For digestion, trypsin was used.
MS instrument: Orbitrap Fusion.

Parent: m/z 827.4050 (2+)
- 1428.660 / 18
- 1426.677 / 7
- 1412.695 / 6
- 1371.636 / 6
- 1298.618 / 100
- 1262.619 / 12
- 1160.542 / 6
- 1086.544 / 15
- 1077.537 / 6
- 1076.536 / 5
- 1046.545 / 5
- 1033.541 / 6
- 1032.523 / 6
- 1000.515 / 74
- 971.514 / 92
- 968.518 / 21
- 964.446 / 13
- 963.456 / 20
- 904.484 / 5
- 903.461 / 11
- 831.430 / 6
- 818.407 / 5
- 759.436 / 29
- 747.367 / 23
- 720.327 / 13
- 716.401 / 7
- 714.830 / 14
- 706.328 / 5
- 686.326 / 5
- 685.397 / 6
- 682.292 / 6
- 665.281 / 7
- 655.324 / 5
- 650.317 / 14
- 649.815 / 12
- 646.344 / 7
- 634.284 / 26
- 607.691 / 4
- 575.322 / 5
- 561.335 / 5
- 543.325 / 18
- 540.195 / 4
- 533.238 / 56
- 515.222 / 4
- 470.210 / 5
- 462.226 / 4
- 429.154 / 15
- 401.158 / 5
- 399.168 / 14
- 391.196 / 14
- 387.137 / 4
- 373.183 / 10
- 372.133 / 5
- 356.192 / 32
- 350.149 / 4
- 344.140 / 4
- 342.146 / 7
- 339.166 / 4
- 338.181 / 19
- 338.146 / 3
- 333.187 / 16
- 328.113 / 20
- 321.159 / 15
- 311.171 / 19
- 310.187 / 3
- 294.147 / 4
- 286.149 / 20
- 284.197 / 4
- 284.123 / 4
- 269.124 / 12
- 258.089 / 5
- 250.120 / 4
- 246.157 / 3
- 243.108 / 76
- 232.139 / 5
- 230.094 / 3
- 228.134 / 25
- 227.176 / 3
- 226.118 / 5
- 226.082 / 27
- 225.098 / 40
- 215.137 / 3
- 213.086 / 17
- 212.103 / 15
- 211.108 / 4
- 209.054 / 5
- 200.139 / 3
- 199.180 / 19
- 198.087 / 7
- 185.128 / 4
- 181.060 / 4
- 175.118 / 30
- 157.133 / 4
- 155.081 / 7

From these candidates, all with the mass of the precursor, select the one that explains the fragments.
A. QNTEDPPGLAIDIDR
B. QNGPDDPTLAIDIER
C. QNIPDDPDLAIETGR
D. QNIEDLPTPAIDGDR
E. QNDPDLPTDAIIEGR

C, i.e. QNIPDDPDLAIETGR.

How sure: very high
Matched peaks: int. LA-CO = 157.133; y1 = 175.118; int. LA = 185.128; int. NI-CO = 200.139; int. PD = 213.086; b2-H2O = 225.098; b2-NH3 = 226.082; int. NI = 228.134; y2 = 232.139; b2 = 243.108; int. PDD = 328.113; y3 = 333.187; b3-H2O = 338.181; b3-NH3 = 339.166; b3 = 356.192; y4 = 462.226; int. PDDPD = 540.195; y5 = 575.322; y6 = 646.344; y12²⁺ = 649.815; y12²⁺ M+1 = 650.317; b6-H2O = 665.281; y7 = 759.436; p-H2O²⁺ = 818.407; y9 = 971.514; y10 = 1086.544; y12 = 1298.618